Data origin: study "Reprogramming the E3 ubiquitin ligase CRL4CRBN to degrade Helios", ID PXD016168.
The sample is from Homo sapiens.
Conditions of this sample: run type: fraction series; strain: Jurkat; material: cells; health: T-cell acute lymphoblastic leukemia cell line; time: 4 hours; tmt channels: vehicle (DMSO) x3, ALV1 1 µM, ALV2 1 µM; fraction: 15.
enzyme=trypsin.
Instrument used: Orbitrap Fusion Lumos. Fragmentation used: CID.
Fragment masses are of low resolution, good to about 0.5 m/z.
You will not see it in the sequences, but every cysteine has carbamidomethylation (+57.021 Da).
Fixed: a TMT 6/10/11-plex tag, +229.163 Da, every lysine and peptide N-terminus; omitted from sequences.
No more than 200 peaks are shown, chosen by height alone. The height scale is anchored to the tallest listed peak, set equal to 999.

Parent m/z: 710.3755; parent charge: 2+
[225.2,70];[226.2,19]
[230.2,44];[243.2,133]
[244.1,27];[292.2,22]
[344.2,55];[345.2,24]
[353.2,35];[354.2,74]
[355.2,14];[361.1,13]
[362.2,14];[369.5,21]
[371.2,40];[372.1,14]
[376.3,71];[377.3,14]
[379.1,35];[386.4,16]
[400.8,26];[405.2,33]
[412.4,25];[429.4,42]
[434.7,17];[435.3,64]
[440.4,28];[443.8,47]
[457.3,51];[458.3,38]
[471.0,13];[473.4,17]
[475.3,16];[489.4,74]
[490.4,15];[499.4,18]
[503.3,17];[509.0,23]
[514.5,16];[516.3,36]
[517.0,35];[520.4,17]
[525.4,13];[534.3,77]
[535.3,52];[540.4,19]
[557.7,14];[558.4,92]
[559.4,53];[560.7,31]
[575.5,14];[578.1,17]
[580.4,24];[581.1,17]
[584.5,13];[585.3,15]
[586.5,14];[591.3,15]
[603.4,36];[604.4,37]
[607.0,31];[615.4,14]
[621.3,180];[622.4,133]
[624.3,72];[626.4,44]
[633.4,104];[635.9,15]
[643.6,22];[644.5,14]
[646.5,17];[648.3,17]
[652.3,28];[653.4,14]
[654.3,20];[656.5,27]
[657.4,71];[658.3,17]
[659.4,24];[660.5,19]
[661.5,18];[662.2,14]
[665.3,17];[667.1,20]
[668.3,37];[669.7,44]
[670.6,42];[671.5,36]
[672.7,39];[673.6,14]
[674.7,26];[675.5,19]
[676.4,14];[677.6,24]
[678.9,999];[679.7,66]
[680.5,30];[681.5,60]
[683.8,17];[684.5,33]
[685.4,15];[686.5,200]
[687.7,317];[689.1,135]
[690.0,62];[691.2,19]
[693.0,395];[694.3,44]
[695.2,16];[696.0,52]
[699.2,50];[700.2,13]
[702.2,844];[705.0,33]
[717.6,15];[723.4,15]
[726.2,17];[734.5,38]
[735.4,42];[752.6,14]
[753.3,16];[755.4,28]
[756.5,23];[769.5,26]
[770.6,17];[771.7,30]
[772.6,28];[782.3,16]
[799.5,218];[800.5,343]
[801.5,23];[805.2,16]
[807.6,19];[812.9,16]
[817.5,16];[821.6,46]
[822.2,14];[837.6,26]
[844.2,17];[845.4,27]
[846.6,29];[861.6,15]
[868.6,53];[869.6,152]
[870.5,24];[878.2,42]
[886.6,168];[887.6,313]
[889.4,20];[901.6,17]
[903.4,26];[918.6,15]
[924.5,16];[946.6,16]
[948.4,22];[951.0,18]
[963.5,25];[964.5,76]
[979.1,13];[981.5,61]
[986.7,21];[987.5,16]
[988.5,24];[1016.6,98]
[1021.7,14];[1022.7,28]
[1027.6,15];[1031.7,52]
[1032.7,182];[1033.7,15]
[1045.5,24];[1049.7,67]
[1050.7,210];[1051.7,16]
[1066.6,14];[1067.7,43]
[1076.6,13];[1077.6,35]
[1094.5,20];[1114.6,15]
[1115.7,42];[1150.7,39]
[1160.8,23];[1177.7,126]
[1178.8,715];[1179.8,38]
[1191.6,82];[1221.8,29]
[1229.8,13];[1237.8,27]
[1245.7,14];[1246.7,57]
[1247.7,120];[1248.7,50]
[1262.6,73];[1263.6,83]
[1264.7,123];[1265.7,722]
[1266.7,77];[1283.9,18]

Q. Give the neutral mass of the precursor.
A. The m/z less the proton mass (1.00728), all multiplied by 2, is 1418.736 Da.

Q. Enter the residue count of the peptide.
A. The peptide has 10 residues.

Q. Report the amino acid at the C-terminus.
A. H, that is, histidine.

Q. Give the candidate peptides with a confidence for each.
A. NITQLSYQSH (prob. 0.99)

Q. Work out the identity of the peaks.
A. {"799.5": "b5", "686.5": "b4", "1032.7": "b7-NH3", "621.3": "y5", "886.6": "b6", "869.6": "b6-NH3", "243.2": "y2", "1177.7": "b8", "1264.7": "b9", "1247.7": "b9-NH3", "558.4": "b3", "534.3": "y4", "354.2": "y3-NH3", "225.2": "y2-H2O", "1049.7": "b7", "1246.7": "b9-H2O", "344.2": "b1", "868.6": "b6-H2O", "1031.7": "b7-H2O", "457.3": "b2", "1248.7": "b9-NH3 13C", "429.4": "a2", "371.2": "y3", "440.4": "b2-NH3", "963.5": "y8", "870.5": "b6-NH3 13C", "1033.7": "b7-NH3 13C", "372.1": "y3 13C", "355.2": "y3-NH3 13C"}

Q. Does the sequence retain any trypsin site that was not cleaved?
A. No.